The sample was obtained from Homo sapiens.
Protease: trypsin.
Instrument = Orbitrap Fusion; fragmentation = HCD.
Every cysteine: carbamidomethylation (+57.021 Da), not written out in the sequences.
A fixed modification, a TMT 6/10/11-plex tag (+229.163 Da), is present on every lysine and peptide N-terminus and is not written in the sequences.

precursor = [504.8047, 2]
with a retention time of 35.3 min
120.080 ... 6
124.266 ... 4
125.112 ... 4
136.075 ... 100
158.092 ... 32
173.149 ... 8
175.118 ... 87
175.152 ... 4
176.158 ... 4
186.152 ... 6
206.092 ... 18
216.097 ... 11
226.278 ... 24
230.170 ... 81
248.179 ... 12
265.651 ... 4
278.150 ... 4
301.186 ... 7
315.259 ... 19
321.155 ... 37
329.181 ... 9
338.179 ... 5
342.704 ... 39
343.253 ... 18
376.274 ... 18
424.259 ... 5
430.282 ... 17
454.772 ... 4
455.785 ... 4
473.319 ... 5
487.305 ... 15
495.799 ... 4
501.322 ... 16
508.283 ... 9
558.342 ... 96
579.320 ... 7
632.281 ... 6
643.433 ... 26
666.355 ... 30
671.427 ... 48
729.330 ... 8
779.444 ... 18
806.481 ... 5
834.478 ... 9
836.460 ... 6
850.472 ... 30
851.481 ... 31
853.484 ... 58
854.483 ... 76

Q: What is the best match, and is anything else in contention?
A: LSAGLYR - almost certain

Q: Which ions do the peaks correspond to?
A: 136.075 [imm. Y], 558.342 [b4], 175.118 [y1], 230.170 [cleaved tag], 671.427 [b5], 321.155 [y2-NH3], 158.092 [y1-NH3], 666.355 [y6], 643.433 [a5], 315.259 [a1], 343.253 [b1], 430.282 [b2], 501.322 [b3], 216.097 [internal-SAG], 329.181 [internal-SAGL], 508.283 [y4], 834.478 [b6], 579.320 [y5], 338.179 [y2], 495.799 [precursor-H2O^2]

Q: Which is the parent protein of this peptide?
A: NGFI-A-binding protein 1 (NAB1, Q13506), residues 394 to 400.

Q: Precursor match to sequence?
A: The calculated m/z comes out at 504.8056, for an error of -1.8 ppm.